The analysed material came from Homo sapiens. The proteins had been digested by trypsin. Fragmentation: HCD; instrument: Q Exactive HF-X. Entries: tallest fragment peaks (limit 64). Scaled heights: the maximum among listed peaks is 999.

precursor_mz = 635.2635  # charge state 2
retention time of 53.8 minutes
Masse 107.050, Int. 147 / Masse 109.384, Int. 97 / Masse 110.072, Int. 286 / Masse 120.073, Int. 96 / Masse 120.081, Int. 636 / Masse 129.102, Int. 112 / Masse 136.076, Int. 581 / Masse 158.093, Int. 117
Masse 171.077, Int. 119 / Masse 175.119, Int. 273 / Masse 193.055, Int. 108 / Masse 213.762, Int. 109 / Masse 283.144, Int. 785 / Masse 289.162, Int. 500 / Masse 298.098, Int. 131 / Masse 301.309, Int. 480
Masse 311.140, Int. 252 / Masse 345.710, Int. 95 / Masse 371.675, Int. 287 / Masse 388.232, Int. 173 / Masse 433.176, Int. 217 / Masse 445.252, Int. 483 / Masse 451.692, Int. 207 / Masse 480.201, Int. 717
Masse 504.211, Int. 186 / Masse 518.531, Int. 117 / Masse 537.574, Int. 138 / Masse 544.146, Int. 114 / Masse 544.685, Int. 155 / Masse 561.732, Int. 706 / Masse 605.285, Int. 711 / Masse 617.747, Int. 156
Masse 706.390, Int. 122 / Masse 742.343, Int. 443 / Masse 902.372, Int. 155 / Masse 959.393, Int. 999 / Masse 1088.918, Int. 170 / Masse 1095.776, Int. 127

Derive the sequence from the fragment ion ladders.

The precursor ion (m/z 635.2635, charge 2+) has a neutral mass of 1268.512 Da.

The y series is read from the C-terminus and starts from water plus a proton (19.018):
y1 175.119: +156.101 = R
y? 289.162: +114.043 = perhaps N, or G + G
y? 388.232: +99.070 = V
y? 445.252: +57.020 = G
y? 605.285: +160.033 = C(+57.02)
y? 742.343: +137.058 = H
y? 902.372: +160.029 = C(+57.02)
y? 959.393: +57.021 = G
Final y -> MH+: 310.13 = a gap that may be F + Y (this step gives no order)

That gives [310.13 Da]GC[Carbamidomethyl]HC[Carbamidomethyl]GV[114.043 Da]R; these steps do not settle the rest.

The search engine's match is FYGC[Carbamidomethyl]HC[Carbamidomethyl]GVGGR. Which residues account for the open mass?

Gap 310.13 -> FY (310.132)
Gap 114.043 -> GG (114.043)
Calculated mass 1268.518 Da; observed 1268.512 Da.

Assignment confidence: highly likely
Assignments:
110.072  imm(H)
120.081  imm(F)
136.076  imm(Y)
158.093  y1-NH3
175.119  y1
283.144  a2
289.162  y3
298.098  internal-C[Carbamidomethyl]H
311.140  b2
371.675  y7²⁺
388.232  y4
445.252  y5
451.692  y8²⁺
480.201  y9²⁺
561.732  y10²⁺
605.285  y6
742.343  y7
902.372  y8
959.393  y9